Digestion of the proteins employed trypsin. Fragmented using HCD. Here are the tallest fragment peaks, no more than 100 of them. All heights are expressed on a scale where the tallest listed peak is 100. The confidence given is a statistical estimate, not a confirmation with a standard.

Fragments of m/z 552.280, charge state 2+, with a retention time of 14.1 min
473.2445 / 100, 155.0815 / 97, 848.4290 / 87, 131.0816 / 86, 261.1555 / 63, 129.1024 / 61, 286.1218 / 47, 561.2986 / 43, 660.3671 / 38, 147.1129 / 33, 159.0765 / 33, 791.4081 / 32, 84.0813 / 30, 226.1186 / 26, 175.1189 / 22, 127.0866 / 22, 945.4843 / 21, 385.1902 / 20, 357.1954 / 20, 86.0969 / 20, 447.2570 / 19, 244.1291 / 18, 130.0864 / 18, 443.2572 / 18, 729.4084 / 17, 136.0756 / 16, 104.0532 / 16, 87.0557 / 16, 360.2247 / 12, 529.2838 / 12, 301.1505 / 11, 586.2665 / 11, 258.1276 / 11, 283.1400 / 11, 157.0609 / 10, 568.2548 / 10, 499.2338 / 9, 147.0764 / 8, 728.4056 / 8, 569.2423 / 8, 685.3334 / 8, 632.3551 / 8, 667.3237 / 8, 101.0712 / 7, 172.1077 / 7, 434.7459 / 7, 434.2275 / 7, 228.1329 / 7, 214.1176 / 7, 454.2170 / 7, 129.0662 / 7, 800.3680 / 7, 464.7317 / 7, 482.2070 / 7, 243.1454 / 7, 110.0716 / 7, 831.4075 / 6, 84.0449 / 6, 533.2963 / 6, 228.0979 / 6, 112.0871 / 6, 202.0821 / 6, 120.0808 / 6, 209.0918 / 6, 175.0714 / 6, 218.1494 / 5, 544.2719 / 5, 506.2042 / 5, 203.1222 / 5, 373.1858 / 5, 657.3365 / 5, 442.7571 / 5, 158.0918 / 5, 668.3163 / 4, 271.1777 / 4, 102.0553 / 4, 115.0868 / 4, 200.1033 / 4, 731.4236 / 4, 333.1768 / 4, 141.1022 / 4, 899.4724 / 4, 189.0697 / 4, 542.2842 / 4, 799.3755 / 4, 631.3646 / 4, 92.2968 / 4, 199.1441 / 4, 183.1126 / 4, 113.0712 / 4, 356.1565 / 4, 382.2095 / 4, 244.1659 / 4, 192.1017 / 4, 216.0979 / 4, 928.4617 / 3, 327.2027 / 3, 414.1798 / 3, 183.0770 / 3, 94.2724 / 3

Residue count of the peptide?
Residues: 11.

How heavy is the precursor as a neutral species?
1102.545 Da, which is the difference m/z − 1.00728 multiplied by 2.

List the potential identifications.
SAPGMVNSVNK, secure, 99%

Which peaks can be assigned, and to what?
y1+ (147.11) | y2+ (261.16) | y3+ (360.22) | y4+ (447.26) | y5+ (561.30) | y6+ (660.37) | y7+ (791.41) | y8+ (848.43) | y9+ (945.48) | y9++ (473.24) | b2+ (159.08) | y1-H2O+ (129.10) | y1-NH3+ (130.09) | y2-H2O+ (243.15) | y2-NH3+ (244.13) | y5-NH3+ (544.27) | y8-NH3+ (831.41) | y9-NH3+ (928.46) | y9-NH3++ (464.73) | a2+ (131.08) | a3+ (228.13) | internal-PG-CO (127.09) | internal-PG (155.08) | internal-GM (189.07) | internal-NS (202.08) | internal-VN (214.12) | internal-APG (226.12) | internal-VNS-H2O (283.14) | internal-PGM (286.12) | internal-VNS (301.15) | internal-PGMV (385.19) | internal-PGMVN (499.23) | internal-PGMVNS (586.27) | imm K-NH3 (84.08) | imm N (87.06) | imm M (104.05)